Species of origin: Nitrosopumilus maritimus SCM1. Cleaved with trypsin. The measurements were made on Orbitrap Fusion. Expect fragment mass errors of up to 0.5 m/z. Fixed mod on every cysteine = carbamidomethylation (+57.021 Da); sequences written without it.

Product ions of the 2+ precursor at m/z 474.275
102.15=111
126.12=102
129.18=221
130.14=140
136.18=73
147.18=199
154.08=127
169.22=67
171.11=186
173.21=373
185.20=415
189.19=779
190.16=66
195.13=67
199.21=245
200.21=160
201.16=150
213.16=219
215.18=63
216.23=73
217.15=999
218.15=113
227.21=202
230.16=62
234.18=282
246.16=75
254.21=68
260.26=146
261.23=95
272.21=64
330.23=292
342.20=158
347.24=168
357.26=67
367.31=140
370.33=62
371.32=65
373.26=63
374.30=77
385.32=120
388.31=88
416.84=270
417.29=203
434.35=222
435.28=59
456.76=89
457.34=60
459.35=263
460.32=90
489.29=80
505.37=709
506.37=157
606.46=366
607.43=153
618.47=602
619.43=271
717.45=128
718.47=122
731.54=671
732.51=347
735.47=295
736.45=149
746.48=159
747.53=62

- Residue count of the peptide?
  The peptide has 9 residues.

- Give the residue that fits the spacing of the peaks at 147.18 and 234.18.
  The spacing comes out at 87.00. That corresponds to serine (S), residue mass 87.03.

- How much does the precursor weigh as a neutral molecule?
  It is 946.535 Da, since (m/z − 1.00728) × 2 gives that value.

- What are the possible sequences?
  SELIASISK, very strong

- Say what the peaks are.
  * 147.18 = y1 +K
* 234.18 = y2 +S
* 347.24 = y3 +I
* 434.35 = y4 +S
* 505.37 = y5 +A
* 618.47 = y6 +I
* 731.54 = y7 +L
* 217.15 = b2 +SE
* 330.23 = b3 +L
* 129.18 = y1-H2O
* 216.23 = y2-H2O
* 417.29 = y4-NH3
* 357.26 = y7-H2O++
* 199.21 = b2-H2O
* 189.19 = a2
* 435.28 = y4 isotope
* 506.37 = y5 isotope
* 619.43 = y6 isotope
* 732.51 = y7 isotope